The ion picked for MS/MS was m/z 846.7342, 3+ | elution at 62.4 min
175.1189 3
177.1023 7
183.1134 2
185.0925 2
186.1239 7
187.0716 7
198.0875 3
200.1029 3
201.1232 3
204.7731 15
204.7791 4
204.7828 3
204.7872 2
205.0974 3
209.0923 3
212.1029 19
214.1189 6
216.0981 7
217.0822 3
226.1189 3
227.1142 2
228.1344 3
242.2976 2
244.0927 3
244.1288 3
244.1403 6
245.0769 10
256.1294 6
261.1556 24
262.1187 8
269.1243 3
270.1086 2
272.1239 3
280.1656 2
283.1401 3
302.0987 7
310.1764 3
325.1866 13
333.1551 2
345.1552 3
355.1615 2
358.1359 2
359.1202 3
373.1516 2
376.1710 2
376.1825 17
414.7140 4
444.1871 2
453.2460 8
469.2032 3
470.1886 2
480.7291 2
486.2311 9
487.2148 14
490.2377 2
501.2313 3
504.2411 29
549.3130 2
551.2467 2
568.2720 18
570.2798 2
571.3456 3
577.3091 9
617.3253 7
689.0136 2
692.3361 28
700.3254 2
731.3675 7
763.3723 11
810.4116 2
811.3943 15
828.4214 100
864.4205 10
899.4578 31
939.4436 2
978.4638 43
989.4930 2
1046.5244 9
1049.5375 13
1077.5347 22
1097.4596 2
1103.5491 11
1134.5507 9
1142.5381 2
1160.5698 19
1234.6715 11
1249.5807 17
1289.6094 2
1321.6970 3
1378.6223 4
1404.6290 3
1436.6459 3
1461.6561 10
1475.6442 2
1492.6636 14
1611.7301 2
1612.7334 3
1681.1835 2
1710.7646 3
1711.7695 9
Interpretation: SRYGIDATNVGDEGGFAPNIQDNK [almost certain, 99%]
Mods: none | Formula: C107H164N32O40 | Matched intensity: 83% | Bonds covered: 19 of 23 | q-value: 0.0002 | Measured neutral mass: 2537.181 Da | Residues the ladder does not order: S1-R2, Y3-I5, N23-K24
Peak identities: y7 at 828.4214, b9 at 978.4638, y8 at 899.4578, y4 at 504.2411, b6 at 692.3361, y2 at 261.1556, b10 at 1077.5347, y11 at 1160.5698, internal-PN at 212.1029, internal-PNIQD at 568.2720, b12 at 1249.5807, y3 at 376.1825, y7-NH3 at 811.3943, b15 at 1492.6636, y4-NH3 at 487.2148, internal-PNI at 325.1866, a10 at 1049.5375, y10 at 1103.5491, b7 at 763.3723, internal-DE at 245.0769, y14 at 1461.6561, b8 at 864.4205, b5 at 577.3091, b11 at 1134.5507, y4-H2O at 486.2311, y9 at 1046.5244, internal-PNIQ at 453.2460, internal-GGF at 262.1187, internal-NV-CO at 186.1239, y6 at 731.3675, internal-DA at 187.0716, internal-GDE at 302.0987, internal-TN at 216.0981, y5 at 617.3253, internal-GF-CO at 177.1023, internal-NV at 214.1189, b2 at 244.1403, y7 2+ at 414.7140, b13 at 1378.6223, b17 at 1710.7646, internal-QD at 244.0927, y2-NH3 at 244.1288, internal-GF at 205.0974, internal-VGD at 272.1239, internal-TN-H2O at 198.0875, internal-APN at 283.1401, internal-NI at 228.1344, y13 at 1404.6290, internal-DE-CO at 217.0822, internal-GDEG at 359.1202, internal-GGFA at 333.1551, y7-H2O at 810.4116, b2-NH3 at 227.1142, b15-NH3 at 1475.6442, y12 at 1289.6094, a5 at 549.3130, b9-H2O 2+ at 480.7291, internal-QDN at 358.1359

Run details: The digestion used trypsin. What were the spectra measured on? Q Exactive.